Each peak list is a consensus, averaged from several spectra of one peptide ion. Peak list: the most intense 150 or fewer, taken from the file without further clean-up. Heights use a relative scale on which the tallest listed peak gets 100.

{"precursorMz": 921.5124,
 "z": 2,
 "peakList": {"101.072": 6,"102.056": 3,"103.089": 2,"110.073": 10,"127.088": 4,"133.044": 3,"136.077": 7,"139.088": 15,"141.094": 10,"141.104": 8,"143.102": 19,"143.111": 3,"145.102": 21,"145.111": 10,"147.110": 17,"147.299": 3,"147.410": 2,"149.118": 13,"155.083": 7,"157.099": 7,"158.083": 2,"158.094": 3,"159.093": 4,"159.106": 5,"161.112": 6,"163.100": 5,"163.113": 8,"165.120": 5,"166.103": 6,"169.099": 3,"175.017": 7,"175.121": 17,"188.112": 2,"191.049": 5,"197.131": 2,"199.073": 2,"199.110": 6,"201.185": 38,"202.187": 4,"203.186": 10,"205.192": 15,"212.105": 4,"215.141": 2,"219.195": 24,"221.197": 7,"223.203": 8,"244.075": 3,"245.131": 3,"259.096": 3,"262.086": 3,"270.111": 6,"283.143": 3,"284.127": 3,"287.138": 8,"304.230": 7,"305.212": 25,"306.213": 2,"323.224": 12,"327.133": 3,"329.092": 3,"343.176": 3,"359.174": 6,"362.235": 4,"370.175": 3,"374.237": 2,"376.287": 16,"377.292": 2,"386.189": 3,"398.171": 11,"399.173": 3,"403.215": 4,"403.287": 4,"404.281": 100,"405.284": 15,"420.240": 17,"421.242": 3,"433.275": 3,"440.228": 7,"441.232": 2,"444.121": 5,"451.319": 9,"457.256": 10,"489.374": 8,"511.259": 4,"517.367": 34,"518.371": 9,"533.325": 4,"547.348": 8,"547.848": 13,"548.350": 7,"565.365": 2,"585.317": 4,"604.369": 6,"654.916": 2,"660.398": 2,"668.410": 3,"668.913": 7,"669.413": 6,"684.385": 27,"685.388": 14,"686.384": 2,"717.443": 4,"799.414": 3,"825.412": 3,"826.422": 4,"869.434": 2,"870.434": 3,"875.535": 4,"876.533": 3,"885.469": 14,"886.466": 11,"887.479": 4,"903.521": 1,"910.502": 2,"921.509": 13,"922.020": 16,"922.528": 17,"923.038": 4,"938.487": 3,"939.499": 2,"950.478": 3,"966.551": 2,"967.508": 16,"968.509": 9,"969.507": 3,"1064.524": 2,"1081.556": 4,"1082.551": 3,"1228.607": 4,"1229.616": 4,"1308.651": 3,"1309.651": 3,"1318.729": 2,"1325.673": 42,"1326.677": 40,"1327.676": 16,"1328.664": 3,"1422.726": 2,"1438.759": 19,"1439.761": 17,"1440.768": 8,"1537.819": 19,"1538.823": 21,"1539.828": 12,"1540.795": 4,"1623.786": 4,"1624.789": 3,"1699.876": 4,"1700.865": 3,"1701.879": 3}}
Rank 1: [iTRAQ8plex]-VLPFNPADVQPNAR [99%]
Theoretical neutral mass: 1841.0102 Da; Stretches of unproven order: P6-A7, P11-A13
Interpreted peaks: 404.28 (b1), 1325.67 (y12), 1326.68 (y12 13C), 517.37 (b2), 684.39 (y6), 305.21 (tag ion), 1438.76 (y13), 922.53 (precursor++ 13C2), 175.12 (y1), 1439.76 (y13 13C), 922.02 (precursor++ 13C), 1327.68 (y12 13C2), 376.29 (a1), 967.51 (y9), 405.28 (b1 13C), 685.39 (y6 13C), 921.51 (precursor++), 398.17 (internal NPAD), 457.26 (y4), 968.51 (y9 13C), 518.37 (b2 13C), 489.37 (a2), 1440.77 (y13 13C2), 440.23 (y4-NH3), 359.17 (internal PFN), 101.07 (imm(Q)), 585.32 (y5), 1229.62 (y11 13C), 923.04 (precursor++ 13C3), 1081.56 (y10), 875.54 (b5), 511.26 (internal PADVQ), 1228.61 (y11), 969.51 (y9 13C2), 799.41 (y7), 343.18 (y3-NH3), 1328.66 (y12 13C3), 1082.55 (y10 13C), 1309.65 (y12-NH3 13C), 158.09 (y1-NH3), 1308.65 (y12-NH3), 399.17 (internal NPAD 13C), 876.53 (b5 13C), 283.14 (internal NPA), 950.48 (y9-NH3), 284.13 (internal PAD), 441.23 (y4-NH3 13C), 1064.52 (y10-NH3), 306.21 (tag ion 13C), 686.38 (y6 13C2), 377.29 (a1 13C)

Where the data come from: The sample was prepared from Escherichia coli. Fragmentation was carried out by HCD.